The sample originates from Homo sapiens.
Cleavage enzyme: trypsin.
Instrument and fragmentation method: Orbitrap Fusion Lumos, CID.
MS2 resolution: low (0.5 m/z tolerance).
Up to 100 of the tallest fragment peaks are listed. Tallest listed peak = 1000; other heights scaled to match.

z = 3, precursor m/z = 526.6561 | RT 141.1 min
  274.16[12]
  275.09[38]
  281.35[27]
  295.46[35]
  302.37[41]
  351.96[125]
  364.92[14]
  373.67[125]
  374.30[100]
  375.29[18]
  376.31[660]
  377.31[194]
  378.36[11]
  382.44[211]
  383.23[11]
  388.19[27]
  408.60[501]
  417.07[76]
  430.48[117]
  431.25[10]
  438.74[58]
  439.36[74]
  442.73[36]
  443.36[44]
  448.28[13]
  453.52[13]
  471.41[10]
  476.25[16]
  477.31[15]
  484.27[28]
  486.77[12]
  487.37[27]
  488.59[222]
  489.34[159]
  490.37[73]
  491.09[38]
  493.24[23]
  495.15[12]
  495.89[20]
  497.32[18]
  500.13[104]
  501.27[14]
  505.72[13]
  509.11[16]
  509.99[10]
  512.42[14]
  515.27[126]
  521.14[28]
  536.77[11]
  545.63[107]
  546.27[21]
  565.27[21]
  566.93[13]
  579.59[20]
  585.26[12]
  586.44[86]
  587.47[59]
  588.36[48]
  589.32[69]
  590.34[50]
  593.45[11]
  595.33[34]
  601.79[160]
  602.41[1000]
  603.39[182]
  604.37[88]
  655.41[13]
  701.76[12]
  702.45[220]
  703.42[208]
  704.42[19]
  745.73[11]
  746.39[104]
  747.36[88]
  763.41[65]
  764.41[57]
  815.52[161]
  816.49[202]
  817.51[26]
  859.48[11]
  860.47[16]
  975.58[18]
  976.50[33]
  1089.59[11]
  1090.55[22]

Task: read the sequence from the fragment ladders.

Precursor m/z 526.6561 at 3+ works out to 1576.946 Da neutral mass.

Here is the y series, read from the C-terminus and starting from water plus a proton (19.018):
y1 376.31: +357.29 = K(+229.16)
y2 489.34: +113.03 = L/I
y3 603.39: +114.05 = N
y4 763.41: +160.02 = C(+57.02)
How far from the last y ion to MH+? 814.54 = a gap, not read here

b fragments, read from the N-terminus, starting with one proton (1.007):
b? 589.32: +588.31 = a gap, not read here
b? 702.45: +113.13 = L/I
b? 815.52: +113.07 = L/I

Putting the steps together: [588.31]LLC[+57.0215]NLK[+229.1629]. This is not a full sequence. Mass does not tell L from I, so L stands for either.

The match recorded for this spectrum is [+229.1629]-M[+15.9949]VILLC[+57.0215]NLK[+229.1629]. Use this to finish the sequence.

[+229.1629]-M[+15.9949]VI accounts for the 588.31 gap (calc. 588.351).
Total: 1576.945 Da calculated, 1576.946 Da from the precursor.

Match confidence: 99%
Explained peaks: 376.31 (y1), 408.60 (b5++), 488.59 (b6++), 702.45 (b4), 382.44 (y4++), 603.39 (y3), 815.52 (b5), 601.79 (b8++ or y8++), 489.34 (y2), 351.96 (b4++), 545.63 (b7++), 746.39 (y4-NH3), 604.37 (y3 isotope), 586.44 (y3-NH3), 589.32 (b3), 763.41 (y4), 438.74 (y5++), 302.37 (y3++)